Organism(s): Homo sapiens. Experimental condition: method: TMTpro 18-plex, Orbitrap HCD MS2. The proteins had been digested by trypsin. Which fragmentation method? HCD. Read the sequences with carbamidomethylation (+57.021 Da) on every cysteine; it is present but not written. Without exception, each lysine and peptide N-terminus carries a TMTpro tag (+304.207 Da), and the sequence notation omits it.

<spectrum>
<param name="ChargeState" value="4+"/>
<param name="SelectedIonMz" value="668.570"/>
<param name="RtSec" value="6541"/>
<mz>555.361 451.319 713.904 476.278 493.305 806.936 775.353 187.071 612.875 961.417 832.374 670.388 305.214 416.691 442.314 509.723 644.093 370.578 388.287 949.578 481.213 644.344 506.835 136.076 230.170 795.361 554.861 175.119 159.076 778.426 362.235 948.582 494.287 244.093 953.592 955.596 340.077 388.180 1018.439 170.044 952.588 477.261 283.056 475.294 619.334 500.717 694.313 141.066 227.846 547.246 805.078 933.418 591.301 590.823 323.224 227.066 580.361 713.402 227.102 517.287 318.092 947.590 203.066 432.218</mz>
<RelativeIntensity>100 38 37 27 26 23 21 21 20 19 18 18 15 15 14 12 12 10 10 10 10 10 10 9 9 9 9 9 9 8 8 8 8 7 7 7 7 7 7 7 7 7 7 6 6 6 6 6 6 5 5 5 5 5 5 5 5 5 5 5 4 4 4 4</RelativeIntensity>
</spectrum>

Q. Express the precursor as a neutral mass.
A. Neutral mass: 2670.251 Da; formula: (m/z − 1.00728) × 4.

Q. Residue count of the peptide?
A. A total of 16 residues.

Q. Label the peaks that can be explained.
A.
y1 +K: 451.319
y2²⁺ +K: 442.314
y3²⁺ +E: 506.835
y4²⁺ +P: 555.361
y4³⁺: 370.578
y5²⁺ +D: 612.875
y6²⁺ +D: 670.388
y7²⁺ +S: 713.904
y8²⁺ +E: 778.426
y9²⁺ +G: 806.936
b1 +G: 362.235
b2 +N: 476.278
b3 +D: 591.301
b5-H3PO4: 775.353
b6-H3PO4: 832.374
b7-H3PO4: 961.417
b8-H3PO4: 1018.439
int GE-CO: 159.076
int GE: 187.071
int SD: 203.066
int PE: 227.102
int GEG: 244.093
int SDD: 318.092
intact tag: 305.214

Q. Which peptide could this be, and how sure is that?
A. GNDS(+79.97)DGEGESDDPEKK
Match probability: 99%

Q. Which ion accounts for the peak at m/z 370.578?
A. Peak m/z 370.578 -> y4³⁺: the last 4 residues (PEKK), charge 3+.

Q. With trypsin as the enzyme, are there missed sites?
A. 1, after K15.

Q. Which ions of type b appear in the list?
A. b1, b2 and b3.